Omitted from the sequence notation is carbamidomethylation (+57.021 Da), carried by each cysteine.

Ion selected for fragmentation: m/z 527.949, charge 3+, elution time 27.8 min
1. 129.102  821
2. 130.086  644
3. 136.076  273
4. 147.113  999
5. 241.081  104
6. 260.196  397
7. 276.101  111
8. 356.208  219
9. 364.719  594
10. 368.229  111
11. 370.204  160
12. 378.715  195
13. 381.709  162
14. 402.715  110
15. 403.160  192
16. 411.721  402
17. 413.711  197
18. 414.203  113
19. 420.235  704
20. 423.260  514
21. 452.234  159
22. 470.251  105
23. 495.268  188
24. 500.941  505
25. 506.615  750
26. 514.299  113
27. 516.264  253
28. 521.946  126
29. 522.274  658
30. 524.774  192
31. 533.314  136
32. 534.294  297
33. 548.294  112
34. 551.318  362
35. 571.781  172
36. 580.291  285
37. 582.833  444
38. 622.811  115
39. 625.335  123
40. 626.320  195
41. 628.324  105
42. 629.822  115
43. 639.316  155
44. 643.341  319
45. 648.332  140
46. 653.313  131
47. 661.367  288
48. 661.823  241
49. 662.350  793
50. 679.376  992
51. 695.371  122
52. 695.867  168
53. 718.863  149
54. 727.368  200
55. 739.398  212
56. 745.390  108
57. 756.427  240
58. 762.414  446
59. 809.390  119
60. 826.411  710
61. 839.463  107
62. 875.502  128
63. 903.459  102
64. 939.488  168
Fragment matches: 147.113 y1, 260.196 y2, 423.260 y3, 551.318 y4, 679.376 y5, 826.411 y6, 413.711 y6++, 939.488 y7, 470.251 y7++, 727.368 y11++, 129.102 b2++, 514.299 b4, 643.341 b5, 756.427 b6, 378.715 b6++, 903.459 b7, 452.234 b7++, 516.264 b8++, 580.291 b9++, 661.823 b10++, 130.086 y1-NH3, 534.294 y4-NH3, 662.350 y5-NH3, 762.414 y6-CH4SO, 809.390 y6-NH3, 381.709 y6-CH4SO++, 875.502 y7-CH4SO, 695.371 y11-CH4SO++, 718.863 y11-NH3++, 368.229 b3-NH3, 625.335 b5-H2O, 626.320 b5-NH3, 739.398 b6-NH3, 370.204 b6-NH3++, 839.463 b7-CH4SO, 571.781 b9-NH3++, 653.313 b10-NH3++, 506.615 precursor-CH4SO+++, 521.946 precursor-H2O+++, 522.274 precursor-NH3+++, 276.101 internal M[+15.9949]Q, 136.076 imm Y, 695.867 y11-CH4SO++ M+1
Match: KKQEELM[+15.9949]QQYLK (confidence 0.99)
Modifications: oxidation on M7; Molecular formula: C69H116N18O22S; Calculated mass: 1580.8232 Da; Protein: Corepressor interacting with RBPJ 1 (CIR1, Q86X95); Residues: 37-48; Organism: Homo sapiens

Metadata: Sample species: Homo sapiens. Proteins were subjected to digestion with trypsin. The fragmentation method was HCD.